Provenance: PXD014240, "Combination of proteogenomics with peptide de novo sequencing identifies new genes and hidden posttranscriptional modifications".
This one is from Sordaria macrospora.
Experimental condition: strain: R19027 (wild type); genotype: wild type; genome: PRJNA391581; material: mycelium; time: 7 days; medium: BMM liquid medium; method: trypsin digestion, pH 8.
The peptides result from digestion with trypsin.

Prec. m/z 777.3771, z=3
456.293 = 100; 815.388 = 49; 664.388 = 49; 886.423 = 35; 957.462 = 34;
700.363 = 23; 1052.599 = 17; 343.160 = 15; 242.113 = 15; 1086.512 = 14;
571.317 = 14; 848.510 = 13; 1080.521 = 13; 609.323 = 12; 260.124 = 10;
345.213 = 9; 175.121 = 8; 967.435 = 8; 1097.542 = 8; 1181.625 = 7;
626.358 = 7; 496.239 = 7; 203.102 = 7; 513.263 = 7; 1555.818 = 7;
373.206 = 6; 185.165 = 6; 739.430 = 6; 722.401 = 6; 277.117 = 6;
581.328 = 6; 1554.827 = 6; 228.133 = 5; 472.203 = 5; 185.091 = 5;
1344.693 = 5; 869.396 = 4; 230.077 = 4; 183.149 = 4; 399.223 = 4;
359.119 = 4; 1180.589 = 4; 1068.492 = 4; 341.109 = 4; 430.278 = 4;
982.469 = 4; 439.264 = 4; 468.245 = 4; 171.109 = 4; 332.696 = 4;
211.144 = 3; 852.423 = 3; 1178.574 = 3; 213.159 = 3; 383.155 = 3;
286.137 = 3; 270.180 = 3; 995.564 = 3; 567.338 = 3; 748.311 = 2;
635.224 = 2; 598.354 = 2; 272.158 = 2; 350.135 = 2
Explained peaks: {"y1 +R": 175.121, "y4 +PAL": 456.293, "y5 +D": 571.317, "y6 +E": 700.363, "y7 +D": 815.388, "y8 +A": 886.423, "y9 +A": 957.462, "y10 +E": 1086.512, "b2 +LN": 228.133, "b3 +D": 343.160, "b5 +LG": 513.263, "b6 +L": 626.358, "b7 +I": 739.430, "b10 +END": 1097.542, "y4-NH3": 439.264, "y8-NH3": 869.396, "y10-H2O": 1068.492, "b5-NH3": 496.239, "b6-NH3": 609.323, "b7-NH3": 722.401, "b10-NH3": 1080.521, "a6": 598.354, "ND internal": 230.077, "FE internal": 277.117, "DLG internal": 286.137, "END-H2O internal": 341.109, "END internal": 359.119, "DLGL internal": 399.223, "IEND internal": 472.203}
Assignment: LNDLGLIENDFEAADEDPALR (0.99)
Chemical formula: C100H156N26O38
Calculated mass: 2329.1074 Da
Explained intensity: 64%
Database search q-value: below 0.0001
Source protein: 26S proteasome regulatory subunit RPN1 (SMACR_04798, A0A8S9A7L0)
Taxon: Sordaria macrospora
Precursor neutral mass: 2329.109 Da
Residues the ladder does not order: L1-N2, L4-G5, E8-D10, P18-L20
Another precursor seems to contribute: TTGIVLDSGDGVTHVVPIYEGFALPHAIAR, 4+, precursor 777.17. Ions: b2 203.102, b3 260.124, b4 373.206, y4 430.278, y5 567.338, y6 664.388, y8 848.510, y10 1052.599